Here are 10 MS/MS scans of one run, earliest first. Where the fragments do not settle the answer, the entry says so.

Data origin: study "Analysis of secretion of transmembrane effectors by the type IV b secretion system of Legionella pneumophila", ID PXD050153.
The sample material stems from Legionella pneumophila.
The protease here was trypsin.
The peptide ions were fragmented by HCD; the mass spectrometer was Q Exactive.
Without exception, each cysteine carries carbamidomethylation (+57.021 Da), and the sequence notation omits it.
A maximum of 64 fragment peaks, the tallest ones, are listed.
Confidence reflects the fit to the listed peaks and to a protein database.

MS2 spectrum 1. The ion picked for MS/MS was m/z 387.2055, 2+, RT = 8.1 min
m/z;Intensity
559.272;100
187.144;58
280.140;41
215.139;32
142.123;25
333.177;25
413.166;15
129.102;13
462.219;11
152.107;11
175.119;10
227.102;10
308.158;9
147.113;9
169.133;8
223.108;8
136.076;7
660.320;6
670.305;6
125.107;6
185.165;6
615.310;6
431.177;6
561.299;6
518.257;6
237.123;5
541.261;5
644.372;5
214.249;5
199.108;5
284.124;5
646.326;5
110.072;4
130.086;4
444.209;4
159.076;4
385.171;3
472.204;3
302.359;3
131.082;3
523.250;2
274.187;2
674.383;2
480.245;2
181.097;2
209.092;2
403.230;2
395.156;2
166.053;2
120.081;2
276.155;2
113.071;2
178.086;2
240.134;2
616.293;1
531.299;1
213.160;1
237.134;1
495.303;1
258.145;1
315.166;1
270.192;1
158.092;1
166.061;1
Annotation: 147.113 = y1 +K | 276.155 = y2 +E | 333.177 = y3 +G | 462.219 = y4 +E | 559.272 = y5 +P | 280.140 = y5(2+) | 660.320 = y6 +T | 215.139 = b2 +LT | 129.102 = y1-H2O | 130.086 = y1-NH3 | 258.145 = y2-H2O | 315.166 = y3-H2O | 444.209 = y4-H2O | 541.261 = y5-H2O | 480.245 = b5-H2O | 187.144 = a2 | 181.097 = internal TP-H2O | 199.108 = internal TP | 209.092 = internal PE-H2O | 227.102 = internal PE | 284.124 = internal PEG | 385.171 = internal TPEG | 413.166 = internal PEGE
Proposed sequence: LTPEGEK [98%]

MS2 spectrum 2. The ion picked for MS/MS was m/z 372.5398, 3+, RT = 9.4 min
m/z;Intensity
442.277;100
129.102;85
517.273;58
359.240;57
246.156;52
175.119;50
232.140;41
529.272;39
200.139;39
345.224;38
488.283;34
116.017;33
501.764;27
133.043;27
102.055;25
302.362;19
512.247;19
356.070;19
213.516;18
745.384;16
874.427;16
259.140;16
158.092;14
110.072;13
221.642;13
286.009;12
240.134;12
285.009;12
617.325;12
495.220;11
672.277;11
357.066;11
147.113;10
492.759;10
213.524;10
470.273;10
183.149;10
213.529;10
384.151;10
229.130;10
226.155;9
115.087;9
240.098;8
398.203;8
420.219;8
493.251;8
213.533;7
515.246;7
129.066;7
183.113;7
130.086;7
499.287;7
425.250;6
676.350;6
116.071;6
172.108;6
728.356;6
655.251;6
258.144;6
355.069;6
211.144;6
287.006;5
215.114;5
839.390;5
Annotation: nothing assigned
Proposed sequence: unknown
A peptide near this m/z would explain some peaks: KPGDNCPLGR, 3+, precursor 371.85. Ions: 175.119 = y1 | 226.155 = b2 | 232.140 = y2 | 345.224 = y3 | 398.203 = b4 | 442.277 = y4 | 512.247 = b5 | 672.277 = b6

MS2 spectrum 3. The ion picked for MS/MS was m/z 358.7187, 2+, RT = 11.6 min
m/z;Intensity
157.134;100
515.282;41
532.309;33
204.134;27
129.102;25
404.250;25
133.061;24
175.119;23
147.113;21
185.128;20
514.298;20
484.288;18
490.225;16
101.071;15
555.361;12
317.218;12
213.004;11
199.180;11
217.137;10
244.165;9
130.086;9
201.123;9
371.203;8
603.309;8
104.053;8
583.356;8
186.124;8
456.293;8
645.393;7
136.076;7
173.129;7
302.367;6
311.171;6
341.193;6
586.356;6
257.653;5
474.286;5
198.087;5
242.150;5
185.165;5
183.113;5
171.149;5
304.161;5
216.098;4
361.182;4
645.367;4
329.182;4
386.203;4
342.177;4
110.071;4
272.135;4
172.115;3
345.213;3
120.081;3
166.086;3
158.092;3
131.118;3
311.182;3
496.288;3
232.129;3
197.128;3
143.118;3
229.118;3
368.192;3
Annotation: 147.113 = y1 +K | 204.134 = y2 +G | 317.218 = y3 +I | 404.250 = y4 +S | 532.309 = y5 +Q | 645.393 = y6 +L | 185.128 = b2 +AL | 129.102 = y1-H2O | 130.086 = y1-NH3 | 186.124 = y2-H2O | 514.298 = y5-H2O | 515.282 = y5-NH3 | 257.653 = y5-H2O(2+) | 157.134 = a2 | 173.129 = internal SI-CO | 183.113 = internal SI-H2O | 198.087 = internal QS-H2O | 201.123 = internal SI | 216.098 = internal QS | 242.150 = internal LQ | 311.171 = internal LQS-H2O | 329.182 = internal LQS | 386.203 = internal QSIG | 101.071 = imm. Q
Proposed sequence: ALQSIGK [98%]

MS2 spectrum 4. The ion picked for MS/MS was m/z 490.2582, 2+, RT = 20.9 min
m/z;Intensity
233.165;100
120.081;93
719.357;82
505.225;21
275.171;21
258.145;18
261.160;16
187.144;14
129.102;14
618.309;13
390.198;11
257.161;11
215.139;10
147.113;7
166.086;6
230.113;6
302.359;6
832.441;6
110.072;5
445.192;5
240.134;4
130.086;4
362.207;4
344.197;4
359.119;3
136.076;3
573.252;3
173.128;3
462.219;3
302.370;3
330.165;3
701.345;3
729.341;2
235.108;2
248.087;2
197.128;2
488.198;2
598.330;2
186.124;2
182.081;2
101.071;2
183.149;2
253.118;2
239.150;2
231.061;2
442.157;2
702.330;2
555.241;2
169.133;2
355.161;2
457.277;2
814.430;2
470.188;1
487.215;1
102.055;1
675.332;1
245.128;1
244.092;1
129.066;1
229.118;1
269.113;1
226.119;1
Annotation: 147.113 = y1 +K | 275.171 = y2 +Q | 390.198 = y3 +D | 505.225 = y4 +D | 253.118 = y4(2+) | 618.309 = y5 +I | 719.357 = y6 +T | 832.441 = y7 +I | 261.160 = b2 +FI | 362.207 = b3 +T | 129.102 = y1-H2O | 130.086 = y1-NH3 | 257.161 = y2-H2O | 258.145 = y2-NH3 | 487.215 = y4-H2O | 488.198 = y4-NH3 | 701.345 = y6-H2O | 702.330 = y6-NH3 | 814.430 = y7-H2O | 344.197 = b3-H2O | 457.277 = b4-H2O | 233.165 = a2 | 187.144 = internal IT-CO | 197.128 = internal IT-H2O | 215.139 = internal IT | 229.118 = internal ID | 231.061 = internal DD | 244.092 = internal DQ | 330.165 = internal TID | 359.119 = internal DDQ | 445.192 = internal TIDD | 101.071 = imm. Q | 120.081 = imm. F
Proposed sequence: FITIDDQK [99%]

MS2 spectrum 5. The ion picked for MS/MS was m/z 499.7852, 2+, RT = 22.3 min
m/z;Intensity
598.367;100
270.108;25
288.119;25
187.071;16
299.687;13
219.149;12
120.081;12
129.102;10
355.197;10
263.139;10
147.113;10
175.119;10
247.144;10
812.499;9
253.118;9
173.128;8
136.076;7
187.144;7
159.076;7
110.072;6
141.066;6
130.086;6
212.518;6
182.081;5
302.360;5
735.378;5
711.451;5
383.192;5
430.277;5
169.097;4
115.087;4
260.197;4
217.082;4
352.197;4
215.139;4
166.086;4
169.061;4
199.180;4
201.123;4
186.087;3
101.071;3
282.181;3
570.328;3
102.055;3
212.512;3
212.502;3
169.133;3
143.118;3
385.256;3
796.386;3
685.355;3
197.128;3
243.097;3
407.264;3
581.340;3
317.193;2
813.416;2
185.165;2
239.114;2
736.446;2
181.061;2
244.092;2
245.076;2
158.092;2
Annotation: 175.119 = y1 +R | 317.193 = y3 +AA | 430.277 = y4 +I | 598.367 = y6 +PA | 299.687 = y6(2+) | 711.451 = y7 +L | 812.499 = y8 +T | 187.071 = b2 +GE | 288.119 = b3 +T | 158.092 = y1-NH3 | 581.340 = y6-NH3 | 169.061 = b2-H2O | 270.108 = b3-H2O | 383.192 = b4-H2O | 159.076 = a2 | 169.097 = internal PA | 187.144 = internal TL-CO | 197.128 = internal TL-H2O | 215.139 = internal TL | 282.181 = internal LPA | 102.055 = imm. E
Proposed sequence: GETLPAIAAR [95%]

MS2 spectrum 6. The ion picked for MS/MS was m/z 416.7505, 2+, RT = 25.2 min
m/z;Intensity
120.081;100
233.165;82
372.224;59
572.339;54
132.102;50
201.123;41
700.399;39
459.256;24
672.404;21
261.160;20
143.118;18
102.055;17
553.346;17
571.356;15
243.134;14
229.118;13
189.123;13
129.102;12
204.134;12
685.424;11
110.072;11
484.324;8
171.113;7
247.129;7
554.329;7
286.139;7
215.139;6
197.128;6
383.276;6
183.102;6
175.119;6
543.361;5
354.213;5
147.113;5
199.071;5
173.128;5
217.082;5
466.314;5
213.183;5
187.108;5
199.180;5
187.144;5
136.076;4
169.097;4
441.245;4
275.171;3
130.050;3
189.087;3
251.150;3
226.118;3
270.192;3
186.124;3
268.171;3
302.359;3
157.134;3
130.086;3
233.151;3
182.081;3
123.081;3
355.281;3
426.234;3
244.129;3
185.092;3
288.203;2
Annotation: 147.113 = y1 +K | 204.134 = y2 +G | 275.171 = y3 +A | 372.224 = y4 +P | 459.256 = y5 +S | 572.339 = y6 +L | 685.424 = y7 +L | 261.160 = b2 +FL | 129.102 = y1-H2O | 130.086 = y1-NH3 | 186.124 = y2-H2O | 187.108 = y2-NH3 | 354.213 = y4-H2O | 441.245 = y5-H2O | 554.329 = y6-H2O | 233.165 = a2 | 169.097 = internal PA | 173.128 = internal LS-CO | 185.092 = internal SP | 201.123 = internal LS | 226.118 = internal PAG | 120.081 = imm. F
Proposed sequence: FLLSPAGK [99%]

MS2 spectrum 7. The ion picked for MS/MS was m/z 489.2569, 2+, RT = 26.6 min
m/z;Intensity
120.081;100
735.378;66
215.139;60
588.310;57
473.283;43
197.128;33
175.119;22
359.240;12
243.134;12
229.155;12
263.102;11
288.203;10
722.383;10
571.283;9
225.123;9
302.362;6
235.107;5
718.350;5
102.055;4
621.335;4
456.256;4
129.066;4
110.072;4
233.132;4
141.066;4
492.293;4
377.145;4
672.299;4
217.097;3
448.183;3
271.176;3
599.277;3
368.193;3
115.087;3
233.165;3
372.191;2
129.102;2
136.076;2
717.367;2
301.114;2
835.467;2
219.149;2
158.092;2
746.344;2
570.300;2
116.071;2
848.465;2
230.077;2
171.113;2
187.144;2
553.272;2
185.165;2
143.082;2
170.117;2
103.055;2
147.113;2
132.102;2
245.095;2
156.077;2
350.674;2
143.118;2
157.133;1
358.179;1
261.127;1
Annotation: 175.119 = y1 +R | 288.203 = y2 +I | 359.240 = y3 +A | 473.283 = y4 +N | 588.310 = y5 +D | 735.378 = y6 +F | 368.193 = y6(2+) | 848.465 = y7 +L | 243.134 = b2 +EL | 158.092 = y1-NH3 | 271.176 = y2-NH3 | 456.256 = y4-NH3 | 570.300 = y5-H2O | 571.283 = y5-NH3 | 717.367 = y6-H2O | 718.350 = y6-NH3 | 225.123 = b2-H2O | 372.191 = b3-H2O | 672.299 = b6-H2O | 102.055 = a1 | 215.139 = a2 | 230.077 = internal DN | 235.107 = internal FD-CO | 263.102 = internal FD | 301.114 = internal DNA | 377.145 = internal FDN | 448.183 = internal FDNA | 120.081 = imm. F
Proposed sequence: ELFDNAIR [99%]

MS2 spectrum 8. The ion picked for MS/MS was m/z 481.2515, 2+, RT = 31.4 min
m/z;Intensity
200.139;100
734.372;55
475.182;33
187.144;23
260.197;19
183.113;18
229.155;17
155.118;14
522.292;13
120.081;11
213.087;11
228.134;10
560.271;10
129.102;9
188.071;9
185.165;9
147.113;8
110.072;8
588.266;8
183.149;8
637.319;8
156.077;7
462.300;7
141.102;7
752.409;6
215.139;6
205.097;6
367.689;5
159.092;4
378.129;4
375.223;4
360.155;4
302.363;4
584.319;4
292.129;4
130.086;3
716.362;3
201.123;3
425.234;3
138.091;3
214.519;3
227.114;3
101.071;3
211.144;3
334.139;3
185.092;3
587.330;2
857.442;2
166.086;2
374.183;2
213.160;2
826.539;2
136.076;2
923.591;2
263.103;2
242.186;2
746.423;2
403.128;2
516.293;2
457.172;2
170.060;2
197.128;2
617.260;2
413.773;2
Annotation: 147.113 = y1 +K | 260.197 = y2 +L | 375.223 = y3 +D | 522.292 = y4 +F | 637.319 = y5 +D | 734.372 = y6 +P | 367.689 = y6(2+) | 228.134 = b2 +NL | 129.102 = y1-H2O | 130.086 = y1-NH3 | 242.186 = y2-H2O | 716.362 = y6-H2O | 200.139 = a2 | 183.149 = internal LP-CO | 185.092 = internal PD-CO | 211.144 = internal LP | 213.087 = internal PD | 263.103 = internal DF | 360.155 = internal PDF | 378.129 = internal DFD | 475.182 = internal PDFD | 588.266 = internal PDFDL | 120.081 = imm. F
Proposed sequence: NLPDFDLK [95%]

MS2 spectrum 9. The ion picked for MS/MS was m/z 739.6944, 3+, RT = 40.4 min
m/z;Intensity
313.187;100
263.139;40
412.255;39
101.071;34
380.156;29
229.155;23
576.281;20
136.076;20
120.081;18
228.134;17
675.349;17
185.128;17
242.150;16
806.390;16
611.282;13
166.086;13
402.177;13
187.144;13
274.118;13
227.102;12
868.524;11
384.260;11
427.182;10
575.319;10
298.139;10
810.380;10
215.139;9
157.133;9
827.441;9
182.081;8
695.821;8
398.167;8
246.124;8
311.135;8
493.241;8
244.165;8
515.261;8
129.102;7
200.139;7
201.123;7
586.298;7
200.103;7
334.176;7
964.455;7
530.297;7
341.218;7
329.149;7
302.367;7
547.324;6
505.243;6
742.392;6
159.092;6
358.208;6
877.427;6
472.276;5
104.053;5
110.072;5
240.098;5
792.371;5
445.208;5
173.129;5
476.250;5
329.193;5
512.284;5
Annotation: 244.165 = y2 +PK | 358.208 = y3 +N | 505.243 = y4 +M[Oxidation] | 576.281 = y5 +A | 675.349 = y6 +V | 806.390 = y7 +M | 877.427 = y8 +A | 964.455 = y9 +S | 695.821 = y13(2+) | 274.118 = b2 +SW | 402.177 = b3 +Q | 515.261 = b4 +L | 586.298 = b5 +A | 827.441 = b7 +QI | 129.102 = y1-H2O | 512.284 = y5-CH4SO | 742.392 = y7-CH4SO | 246.124 = a2 | 298.139 = internal PEA | 313.187 = internal QLA | 427.182 = internal PEAE | 101.071 = imm. Q | 104.053 = imm. M | 159.092 = imm. W
Proposed sequence: SWQLAQIPEAESAMVAM[Oxidation]NPK [99%]

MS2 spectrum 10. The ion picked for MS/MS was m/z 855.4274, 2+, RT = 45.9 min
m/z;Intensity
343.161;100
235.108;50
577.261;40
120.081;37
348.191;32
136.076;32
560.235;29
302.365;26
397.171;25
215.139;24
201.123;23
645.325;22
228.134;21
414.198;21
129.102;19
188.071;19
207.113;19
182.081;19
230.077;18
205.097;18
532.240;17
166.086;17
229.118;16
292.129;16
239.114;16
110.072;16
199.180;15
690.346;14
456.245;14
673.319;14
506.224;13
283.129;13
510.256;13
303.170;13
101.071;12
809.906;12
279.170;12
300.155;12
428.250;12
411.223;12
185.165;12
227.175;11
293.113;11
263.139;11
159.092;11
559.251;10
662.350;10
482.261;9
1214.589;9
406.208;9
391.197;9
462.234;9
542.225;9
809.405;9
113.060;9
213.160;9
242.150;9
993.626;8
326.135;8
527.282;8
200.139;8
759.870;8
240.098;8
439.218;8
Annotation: nothing assigned
Proposed sequence: none found